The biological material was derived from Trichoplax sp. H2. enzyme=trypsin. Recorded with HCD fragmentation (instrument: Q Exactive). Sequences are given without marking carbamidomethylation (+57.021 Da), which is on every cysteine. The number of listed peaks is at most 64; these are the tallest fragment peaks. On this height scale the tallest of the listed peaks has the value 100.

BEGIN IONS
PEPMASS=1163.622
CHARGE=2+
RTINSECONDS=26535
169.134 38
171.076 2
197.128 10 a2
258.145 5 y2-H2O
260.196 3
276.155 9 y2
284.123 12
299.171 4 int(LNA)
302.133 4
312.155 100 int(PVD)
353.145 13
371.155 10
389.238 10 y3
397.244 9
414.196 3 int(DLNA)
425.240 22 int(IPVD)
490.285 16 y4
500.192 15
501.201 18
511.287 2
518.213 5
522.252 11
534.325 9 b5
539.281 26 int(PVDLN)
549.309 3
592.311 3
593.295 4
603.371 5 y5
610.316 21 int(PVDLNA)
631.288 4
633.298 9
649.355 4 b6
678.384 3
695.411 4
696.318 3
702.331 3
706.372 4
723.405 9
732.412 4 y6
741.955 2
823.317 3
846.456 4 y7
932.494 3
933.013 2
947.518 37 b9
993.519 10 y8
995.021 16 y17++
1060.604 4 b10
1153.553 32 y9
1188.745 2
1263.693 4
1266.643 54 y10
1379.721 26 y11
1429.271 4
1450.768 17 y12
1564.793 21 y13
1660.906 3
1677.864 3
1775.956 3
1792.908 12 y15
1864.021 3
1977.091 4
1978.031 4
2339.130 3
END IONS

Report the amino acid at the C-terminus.
Lysine (K)

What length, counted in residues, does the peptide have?
The peptide is 20 residues long.

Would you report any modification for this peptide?
Yes, report cyclisation to pyroglutamate on the N-terminus.

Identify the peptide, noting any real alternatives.
[-17.0265]-QIIPVDLNAILCFNELTLEK
Conf.: 0.99

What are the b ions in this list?
b5, b6, b9 and b10.